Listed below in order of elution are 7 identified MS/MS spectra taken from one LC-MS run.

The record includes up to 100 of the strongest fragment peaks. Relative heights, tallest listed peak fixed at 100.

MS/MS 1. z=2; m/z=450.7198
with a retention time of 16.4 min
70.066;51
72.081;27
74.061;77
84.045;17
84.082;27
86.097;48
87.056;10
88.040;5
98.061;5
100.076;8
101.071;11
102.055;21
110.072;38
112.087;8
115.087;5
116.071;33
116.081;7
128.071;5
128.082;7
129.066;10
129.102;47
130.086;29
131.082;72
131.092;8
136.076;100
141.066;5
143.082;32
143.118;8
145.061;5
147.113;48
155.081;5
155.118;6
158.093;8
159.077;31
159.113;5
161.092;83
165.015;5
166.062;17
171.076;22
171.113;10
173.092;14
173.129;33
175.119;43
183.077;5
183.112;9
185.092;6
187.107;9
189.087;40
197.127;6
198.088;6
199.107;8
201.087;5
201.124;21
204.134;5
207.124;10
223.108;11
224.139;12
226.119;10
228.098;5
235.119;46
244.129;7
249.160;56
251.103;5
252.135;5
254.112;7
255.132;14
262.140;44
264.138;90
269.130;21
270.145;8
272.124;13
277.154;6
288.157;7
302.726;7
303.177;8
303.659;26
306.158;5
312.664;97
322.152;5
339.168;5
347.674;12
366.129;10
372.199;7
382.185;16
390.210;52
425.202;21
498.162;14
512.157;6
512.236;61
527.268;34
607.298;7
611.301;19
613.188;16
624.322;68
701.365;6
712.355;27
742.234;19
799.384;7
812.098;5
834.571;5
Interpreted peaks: [(147.113, "y1"), (262.140, "y2"), (425.202, "y3"), (512.236, "y4"), (611.301, "y5"), (306.158, "y5²⁺"), (712.355, "y6"), (799.384, "y7"), (189.087, "b2"), (129.102, "y1-H2O"), (130.086, "y1-NH3"), (244.129, "y2-H2O"), (347.674, "y6-H2O²⁺"), (171.076, "b2-H2O"), (272.124, "b3-H2O"), (74.061, "a1"), (161.092, "a2"), (270.145, "internal STV-H2O"), (288.157, "internal STV"), (366.129, "internal SYD"), (72.081, "immonium V"), (84.082, "immonium K-NH3"), (88.040, "immonium D"), (136.076, "immonium Y")]
Top candidate: TSTVSYDK
Estimated confidence: 99%
Bonds covered: 7 of 7
Precursor neutral mass: 899.425 Da

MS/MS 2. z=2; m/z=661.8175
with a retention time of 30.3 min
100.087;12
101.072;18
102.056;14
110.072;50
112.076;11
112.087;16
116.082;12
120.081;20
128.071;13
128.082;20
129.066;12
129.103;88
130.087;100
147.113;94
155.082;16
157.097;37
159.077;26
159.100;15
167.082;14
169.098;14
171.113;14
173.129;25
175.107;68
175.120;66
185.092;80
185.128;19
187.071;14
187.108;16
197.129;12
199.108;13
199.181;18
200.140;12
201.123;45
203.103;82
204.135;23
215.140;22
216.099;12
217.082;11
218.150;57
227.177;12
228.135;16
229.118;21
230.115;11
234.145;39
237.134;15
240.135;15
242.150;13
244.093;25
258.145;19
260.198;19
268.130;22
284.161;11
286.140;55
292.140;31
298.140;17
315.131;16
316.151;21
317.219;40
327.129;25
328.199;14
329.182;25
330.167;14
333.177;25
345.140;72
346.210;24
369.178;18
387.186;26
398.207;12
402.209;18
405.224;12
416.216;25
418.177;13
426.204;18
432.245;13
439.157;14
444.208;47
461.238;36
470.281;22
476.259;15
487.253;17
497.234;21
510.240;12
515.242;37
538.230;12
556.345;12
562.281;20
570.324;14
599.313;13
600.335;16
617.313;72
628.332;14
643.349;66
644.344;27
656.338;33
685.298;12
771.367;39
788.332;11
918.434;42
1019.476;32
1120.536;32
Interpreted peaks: [(147.113, "y1"), (234.145, "y2"), (470.281, "y4"), (599.313, "y5"), (656.338, "y6"), (771.367, "y7"), (918.434, "y8"), (1019.476, "y9"), (510.240, "y9²⁺"), (1120.536, "y10"), (203.103, "b2"), (129.103, "y1-H2O"), (130.087, "y1-NH3"), (185.092, "b2-H2O"), (286.140, "b3-H2O"), (387.186, "b4-H2O"), (175.107, "a2"), (439.157, "internal DGEH"), (102.056, "immonium E"), (110.072, "immonium H"), (120.081, "immonium F")]
Top candidate: TTTTFDGEHVSK
Estimated confidence: 99%
Bonds covered: 9 of 11
Precursor neutral mass: 1321.620 Da

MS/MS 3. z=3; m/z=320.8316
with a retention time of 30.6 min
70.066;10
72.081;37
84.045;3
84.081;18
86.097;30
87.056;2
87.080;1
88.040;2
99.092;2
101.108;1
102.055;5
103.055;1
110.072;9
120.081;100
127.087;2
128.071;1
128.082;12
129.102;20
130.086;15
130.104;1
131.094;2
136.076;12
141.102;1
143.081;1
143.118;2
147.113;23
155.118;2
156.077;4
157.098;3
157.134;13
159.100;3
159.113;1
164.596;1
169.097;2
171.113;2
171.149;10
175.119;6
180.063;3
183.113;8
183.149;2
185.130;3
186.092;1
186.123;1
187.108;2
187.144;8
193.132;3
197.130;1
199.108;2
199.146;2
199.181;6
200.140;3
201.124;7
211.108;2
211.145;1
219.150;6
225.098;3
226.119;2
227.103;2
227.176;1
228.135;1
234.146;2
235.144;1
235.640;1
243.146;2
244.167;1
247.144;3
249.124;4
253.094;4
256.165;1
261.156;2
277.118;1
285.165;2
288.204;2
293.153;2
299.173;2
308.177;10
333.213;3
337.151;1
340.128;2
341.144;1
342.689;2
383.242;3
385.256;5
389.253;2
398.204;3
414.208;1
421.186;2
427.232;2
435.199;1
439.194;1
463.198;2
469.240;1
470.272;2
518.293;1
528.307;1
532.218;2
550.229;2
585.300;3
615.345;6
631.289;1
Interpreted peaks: [(147.113, "y1"), (333.213, "y3"), (470.272, "y4"), (235.640, "y4²⁺"), (585.300, "y5"), (293.153, "y5²⁺"), (342.689, "y6²⁺"), (277.118, "b2"), (129.102, "y1-H2O"), (130.086, "y1-NH3"), (398.204, "y7-H2O²⁺"), (249.124, "a2"), (340.128, "internal DHS"), (439.194, "internal VDHS"), (72.081, "immonium V"), (84.045, "immonium E-H2O"), (84.081, "immonium K-NH3"), (88.040, "immonium D"), (101.108, "immonium K"), (102.055, "immonium E"), (110.072, "immonium H"), (120.081, "immonium F"), (130.104, "y1-H2O iso1")]
Top candidate: FEVDHSVK
Estimated confidence: 99%
Bonds covered: 5 of 7
Precursor neutral mass: 959.473 Da

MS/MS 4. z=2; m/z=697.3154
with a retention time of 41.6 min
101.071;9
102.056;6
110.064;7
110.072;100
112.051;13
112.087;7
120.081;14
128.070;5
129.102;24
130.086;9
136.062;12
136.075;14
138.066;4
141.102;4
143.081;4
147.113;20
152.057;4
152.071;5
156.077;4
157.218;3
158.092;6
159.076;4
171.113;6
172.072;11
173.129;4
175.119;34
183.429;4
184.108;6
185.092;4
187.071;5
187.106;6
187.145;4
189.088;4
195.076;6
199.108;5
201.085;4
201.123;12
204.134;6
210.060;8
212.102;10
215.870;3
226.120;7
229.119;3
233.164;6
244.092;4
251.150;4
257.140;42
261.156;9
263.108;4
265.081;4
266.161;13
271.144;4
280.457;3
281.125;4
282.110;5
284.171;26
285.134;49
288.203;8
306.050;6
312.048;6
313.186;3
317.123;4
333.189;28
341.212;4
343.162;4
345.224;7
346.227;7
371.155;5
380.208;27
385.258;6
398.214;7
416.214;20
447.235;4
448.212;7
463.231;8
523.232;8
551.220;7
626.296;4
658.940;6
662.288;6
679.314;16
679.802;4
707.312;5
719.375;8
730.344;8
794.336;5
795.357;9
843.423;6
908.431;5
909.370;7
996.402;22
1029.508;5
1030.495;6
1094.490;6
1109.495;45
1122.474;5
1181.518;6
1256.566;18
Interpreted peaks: [(175.119, "y1"), (333.189, "y3"), (448.212, "y4"), (909.370, "y8"), (996.402, "y9"), (1109.495, "y10"), (1256.566, "y11"), (285.134, "b2"), (398.214, "b3"), (158.092, "y1-NH3"), (380.208, "b3-H2O"), (257.140, "a2"), (159.076, "internal GT"), (173.129, "internal LS-CO"), (201.123, "internal LS"), (102.056, "immonium E"), (110.072, "immonium H"), (112.087, "immonium R-NH3"), (120.081, "immonium F")]
Top candidate: HFLSC[Carbamidomethyl]ATEDGTR
Estimated confidence: 99%
Bonds covered: 7 of 11
Precursor neutral mass: 1392.616 Da

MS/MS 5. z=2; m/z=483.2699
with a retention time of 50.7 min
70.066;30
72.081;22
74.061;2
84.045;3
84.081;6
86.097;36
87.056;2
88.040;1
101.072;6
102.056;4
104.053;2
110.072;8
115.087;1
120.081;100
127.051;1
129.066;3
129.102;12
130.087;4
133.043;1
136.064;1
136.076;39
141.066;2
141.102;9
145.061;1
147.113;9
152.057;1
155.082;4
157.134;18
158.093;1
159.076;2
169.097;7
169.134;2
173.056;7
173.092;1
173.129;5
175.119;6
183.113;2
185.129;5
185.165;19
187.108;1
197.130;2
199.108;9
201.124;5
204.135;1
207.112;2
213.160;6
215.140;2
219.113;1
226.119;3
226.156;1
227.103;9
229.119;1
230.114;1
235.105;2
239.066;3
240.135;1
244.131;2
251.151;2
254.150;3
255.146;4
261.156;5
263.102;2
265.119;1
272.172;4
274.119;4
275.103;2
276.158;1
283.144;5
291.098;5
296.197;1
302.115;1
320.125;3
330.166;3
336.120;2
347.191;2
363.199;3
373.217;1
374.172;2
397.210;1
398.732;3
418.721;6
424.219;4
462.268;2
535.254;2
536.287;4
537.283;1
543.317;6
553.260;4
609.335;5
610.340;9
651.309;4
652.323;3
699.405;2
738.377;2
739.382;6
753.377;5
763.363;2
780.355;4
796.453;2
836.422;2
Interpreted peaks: [(147.113, "y1"), (261.156, "y2"), (424.219, "y3"), (553.260, "y4"), (753.377, "y6"), (213.160, "b2"), (129.102, "y1-H2O"), (130.087, "y1-NH3"), (244.131, "y2-NH3"), (535.254, "y4-H2O"), (296.197, "b3-H2O"), (185.165, "a2"), (330.166, "internal TVE"), (72.081, "immonium V"), (74.061, "immonium T"), (84.045, "immonium E-H2O"), (84.081, "immonium K-NH3"), (86.097, "immonium L/I"), (87.056, "immonium N"), (102.056, "immonium E"), (136.076, "immonium Y")]
Top candidate: VLTVEYNK
Estimated confidence: 99%
Bonds covered: 5 of 7
Precursor neutral mass: 964.525 Da

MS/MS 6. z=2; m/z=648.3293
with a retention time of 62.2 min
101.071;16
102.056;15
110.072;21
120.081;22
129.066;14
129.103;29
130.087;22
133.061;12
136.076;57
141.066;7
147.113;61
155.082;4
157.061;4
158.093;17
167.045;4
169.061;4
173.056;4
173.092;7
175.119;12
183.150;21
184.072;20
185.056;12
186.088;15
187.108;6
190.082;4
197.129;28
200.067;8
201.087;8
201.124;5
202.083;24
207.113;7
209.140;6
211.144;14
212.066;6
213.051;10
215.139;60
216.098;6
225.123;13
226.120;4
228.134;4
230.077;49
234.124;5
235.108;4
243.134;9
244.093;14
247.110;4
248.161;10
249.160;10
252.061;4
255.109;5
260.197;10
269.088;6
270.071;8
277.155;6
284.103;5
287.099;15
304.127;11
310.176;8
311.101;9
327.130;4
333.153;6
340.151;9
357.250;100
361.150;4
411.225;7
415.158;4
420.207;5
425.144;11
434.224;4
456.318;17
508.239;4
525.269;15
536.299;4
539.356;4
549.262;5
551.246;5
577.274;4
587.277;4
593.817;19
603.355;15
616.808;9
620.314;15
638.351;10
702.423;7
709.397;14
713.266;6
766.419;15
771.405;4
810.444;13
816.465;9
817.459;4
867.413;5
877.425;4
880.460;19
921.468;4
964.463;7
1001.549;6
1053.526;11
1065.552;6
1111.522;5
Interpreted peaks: [(147.113, "y1"), (310.176, "y2"), (411.225, "y3"), (525.269, "y4"), (638.351, "y5"), (709.397, "y6"), (810.444, "y7"), (1053.526, "y9"), (243.134, "b2"), (587.277, "b5"), (129.103, "y1-H2O"), (130.087, "y1-NH3"), (508.239, "y4-NH3"), (921.468, "y8-NH3"), (225.123, "b2-H2O"), (340.151, "b3-H2O"), (867.413, "b8-H2O"), (102.056, "a1"), (215.139, "a2"), (101.071, "immonium Q"), (136.076, "immonium Y")]
Top candidate: EIDQTAINTYK
Estimated confidence: 99%
Bonds covered: 8 of 10
Precursor neutral mass: 1294.644 Da

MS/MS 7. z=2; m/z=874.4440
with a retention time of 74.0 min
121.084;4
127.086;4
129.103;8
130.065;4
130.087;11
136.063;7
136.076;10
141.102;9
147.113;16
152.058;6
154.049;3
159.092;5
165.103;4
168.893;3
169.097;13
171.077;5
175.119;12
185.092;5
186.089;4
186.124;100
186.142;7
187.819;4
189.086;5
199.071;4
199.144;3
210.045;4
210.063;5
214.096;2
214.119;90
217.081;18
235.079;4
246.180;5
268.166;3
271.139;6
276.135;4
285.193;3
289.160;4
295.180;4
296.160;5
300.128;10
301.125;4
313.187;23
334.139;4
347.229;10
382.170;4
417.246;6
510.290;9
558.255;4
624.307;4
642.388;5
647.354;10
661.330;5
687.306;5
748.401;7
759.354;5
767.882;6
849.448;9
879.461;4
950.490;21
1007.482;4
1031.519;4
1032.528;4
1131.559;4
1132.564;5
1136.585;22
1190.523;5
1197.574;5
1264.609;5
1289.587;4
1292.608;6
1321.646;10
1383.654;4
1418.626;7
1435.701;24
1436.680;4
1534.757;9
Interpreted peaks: [(147.113, "y1"), (246.180, "y2"), (347.229, "y3"), (510.290, "y4"), (647.354, "y5"), (748.401, "y6"), (849.448, "y7"), (950.490, "y8"), (1136.585, "y9"), (1264.609, "y10"), (1321.646, "y11"), (661.330, "y11²⁺"), (1435.701, "y12"), (1534.757, "y13"), (767.882, "y13²⁺"), (214.119, "b2"), (313.187, "b3"), (129.103, "y1-H2O"), (130.087, "y1-NH3"), (624.307, "y10-NH3²⁺"), (295.180, "b3-H2O"), (296.160, "b3-NH3"), (1383.654, "b12-H2O"), (186.124, "a2"), (285.193, "a3"), (186.089, "internal GQ"), (199.144, "internal VV"), (271.139, "internal VNG"), (300.128, "internal NGQ"), (136.076, "immonium Y"), (159.092, "immonium W")]
Top candidate: NVVNGQWTTTHYTVK
Estimated confidence: 99%
Bonds covered: 13 of 14
Precursor neutral mass: 1746.873 Da

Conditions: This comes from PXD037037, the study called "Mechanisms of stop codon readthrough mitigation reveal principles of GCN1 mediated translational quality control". The study's record names Caenorhabditis elegans and Homo sapiens. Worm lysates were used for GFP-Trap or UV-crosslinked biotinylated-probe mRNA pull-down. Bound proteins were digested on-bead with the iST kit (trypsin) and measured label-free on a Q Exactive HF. The protein sample was treated with trypsin for digestion. Instrument: Q Exactive HF, HCD.